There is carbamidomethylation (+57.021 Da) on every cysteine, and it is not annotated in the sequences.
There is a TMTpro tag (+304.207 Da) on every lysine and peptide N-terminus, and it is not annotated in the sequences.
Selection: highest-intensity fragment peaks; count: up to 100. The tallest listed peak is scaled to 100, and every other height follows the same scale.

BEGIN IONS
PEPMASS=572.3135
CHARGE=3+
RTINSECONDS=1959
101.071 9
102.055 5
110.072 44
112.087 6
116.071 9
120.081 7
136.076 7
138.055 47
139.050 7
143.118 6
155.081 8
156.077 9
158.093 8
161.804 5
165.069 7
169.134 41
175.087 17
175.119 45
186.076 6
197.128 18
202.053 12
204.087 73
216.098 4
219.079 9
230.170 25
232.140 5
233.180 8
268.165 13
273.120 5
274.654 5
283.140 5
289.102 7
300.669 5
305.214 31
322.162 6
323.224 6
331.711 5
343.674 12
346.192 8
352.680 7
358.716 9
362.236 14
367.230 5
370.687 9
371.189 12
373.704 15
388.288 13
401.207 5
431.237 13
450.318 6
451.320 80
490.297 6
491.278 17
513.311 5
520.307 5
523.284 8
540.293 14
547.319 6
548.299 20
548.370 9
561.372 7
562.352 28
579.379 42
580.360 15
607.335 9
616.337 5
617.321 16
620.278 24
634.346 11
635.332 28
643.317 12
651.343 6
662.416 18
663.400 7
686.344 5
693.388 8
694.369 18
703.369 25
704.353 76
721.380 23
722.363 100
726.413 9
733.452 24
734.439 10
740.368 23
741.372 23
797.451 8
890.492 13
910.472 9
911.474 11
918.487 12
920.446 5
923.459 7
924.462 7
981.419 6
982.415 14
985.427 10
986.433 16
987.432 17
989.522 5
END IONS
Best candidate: GQ(+0.98)GSSPVAM(+15.99)QK (very high)
PTMs: deamidation on Q2 and oxidation on M9
Formula: C60[13C]14H125N15[15N]4O24S
Theoretical neutral mass: 1713.9217 Da
Bonds covered: 9 of 10
Taxon: Homo sapiens
Neutral mass: 1713.919 Da
Residues whose order the peaks leave open: P6-V7
Identified fragments: 451.320 (y_1), 579.379 (y_2), 726.413 (y_3), 797.451 (y_4), 362.236 (b_1), 491.278 (b_2), 548.299 (b_3), 635.332 (b_4), 722.363 (b_5), 918.487 (b_7), 989.522 (b_8), 562.352 (y_2-NH3), 662.416 (y_3-CH4SO), 733.452 (y_4-CH4SO), 617.321 (b_4-H2O), 704.353 (b_5-H2O), 520.307 (a_3), 607.335 (a_4), 694.369 (a_5), 890.492 (a_7), 268.165 (int PVA), 101.071 (Q immonium), 305.214 (whole tag)

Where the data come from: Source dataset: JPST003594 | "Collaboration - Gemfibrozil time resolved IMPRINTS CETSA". Sample: Homo sapiens. The sample: strain: PC3; fraction: 7. Protein digestion was performed with trypsin. Instrument: Q Exactive, HCD.